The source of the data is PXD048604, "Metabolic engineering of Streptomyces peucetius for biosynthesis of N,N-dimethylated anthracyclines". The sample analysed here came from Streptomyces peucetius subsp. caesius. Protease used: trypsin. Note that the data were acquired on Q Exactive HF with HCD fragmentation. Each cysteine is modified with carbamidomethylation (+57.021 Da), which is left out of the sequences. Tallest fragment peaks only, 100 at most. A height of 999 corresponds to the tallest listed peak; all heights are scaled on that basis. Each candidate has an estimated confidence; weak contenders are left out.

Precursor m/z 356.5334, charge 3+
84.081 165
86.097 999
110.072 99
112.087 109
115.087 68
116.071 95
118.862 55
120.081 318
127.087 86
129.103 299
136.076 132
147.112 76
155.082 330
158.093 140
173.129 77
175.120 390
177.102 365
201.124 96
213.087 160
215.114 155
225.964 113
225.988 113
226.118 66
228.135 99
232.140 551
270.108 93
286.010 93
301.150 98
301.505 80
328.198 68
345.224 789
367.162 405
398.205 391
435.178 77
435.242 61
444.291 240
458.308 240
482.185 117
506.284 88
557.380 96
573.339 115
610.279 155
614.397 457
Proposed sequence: KDPGPDILGR
Confidence in the match: almost certain
PTMs: none; Theoretical neutral mass: 1066.5771 Da; Mass error: +1.2 ppm; Matched intensity: 61%; Protein's organism: Streptomyces peucetius; Measured neutral mass: 1066.578 Da
Peak assignments:
ion	m/z
L/I immonium	86.097
y3+	345.224
y2+	232.140
internal DPGP	367.162
b4+	398.205
y1+	175.120
internal PG	155.082
y4+	458.308
K-NH3 immonium	84.081
internal DP	213.087
b6+	610.279
y2-NH3+	215.114
y1-NH3+	158.093
y5+	573.339
R-NH3 immonium	112.087
internal DPG	270.108
internal PG-CO	127.087
y3-NH3+	328.198
b2-H2O+	226.118